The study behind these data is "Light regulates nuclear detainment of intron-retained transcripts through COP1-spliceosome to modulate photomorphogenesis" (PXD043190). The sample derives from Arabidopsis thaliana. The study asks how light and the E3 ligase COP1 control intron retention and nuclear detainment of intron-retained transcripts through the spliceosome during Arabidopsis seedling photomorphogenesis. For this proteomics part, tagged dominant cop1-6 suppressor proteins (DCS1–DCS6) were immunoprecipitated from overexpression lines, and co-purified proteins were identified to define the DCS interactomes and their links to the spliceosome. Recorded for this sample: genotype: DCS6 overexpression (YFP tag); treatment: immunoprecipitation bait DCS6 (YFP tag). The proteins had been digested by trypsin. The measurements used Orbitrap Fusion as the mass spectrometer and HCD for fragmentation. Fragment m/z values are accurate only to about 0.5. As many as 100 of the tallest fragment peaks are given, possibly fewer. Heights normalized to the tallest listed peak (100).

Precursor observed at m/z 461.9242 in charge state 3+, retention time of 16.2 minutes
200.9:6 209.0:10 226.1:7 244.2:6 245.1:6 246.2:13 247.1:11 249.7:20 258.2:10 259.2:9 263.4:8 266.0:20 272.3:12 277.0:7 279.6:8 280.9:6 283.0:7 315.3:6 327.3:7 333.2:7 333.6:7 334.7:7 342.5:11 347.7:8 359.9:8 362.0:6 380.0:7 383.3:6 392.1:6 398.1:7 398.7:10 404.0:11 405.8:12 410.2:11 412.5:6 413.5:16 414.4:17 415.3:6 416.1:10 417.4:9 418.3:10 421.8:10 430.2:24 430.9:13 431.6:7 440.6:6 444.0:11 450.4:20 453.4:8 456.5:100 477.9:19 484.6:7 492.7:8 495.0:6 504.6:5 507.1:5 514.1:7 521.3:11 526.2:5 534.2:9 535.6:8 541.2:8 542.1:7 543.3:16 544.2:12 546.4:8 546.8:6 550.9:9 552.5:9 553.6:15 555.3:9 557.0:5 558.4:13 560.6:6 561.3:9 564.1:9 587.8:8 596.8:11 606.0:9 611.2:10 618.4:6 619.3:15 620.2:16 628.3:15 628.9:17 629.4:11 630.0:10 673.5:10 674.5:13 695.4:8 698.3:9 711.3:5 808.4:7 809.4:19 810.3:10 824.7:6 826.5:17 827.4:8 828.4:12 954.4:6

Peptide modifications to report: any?
The answer is no.

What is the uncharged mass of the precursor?
Using (m/z − 1.00728) × 3, the mass is 1382.751 Da.

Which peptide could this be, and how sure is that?
KEREPADKPSVK - 99%

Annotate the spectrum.
y2 at 246.2, b2 at 258.2, b4 2+ at 272.3, y3-H2O at 315.3, y3 at 333.2, y4 at 430.2, b8 2+ at 477.9, b4 at 543.3, y5 at 558.4, b11 2+ or y11-H2O 2+ at 619.3, y11 2+ at 628.3, b6 at 711.3, b7-H2O at 808.4, b7 at 826.5, b7 isotope at 827.4, b8 at 954.4

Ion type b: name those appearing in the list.
b2, b4, b6, b7 and b8.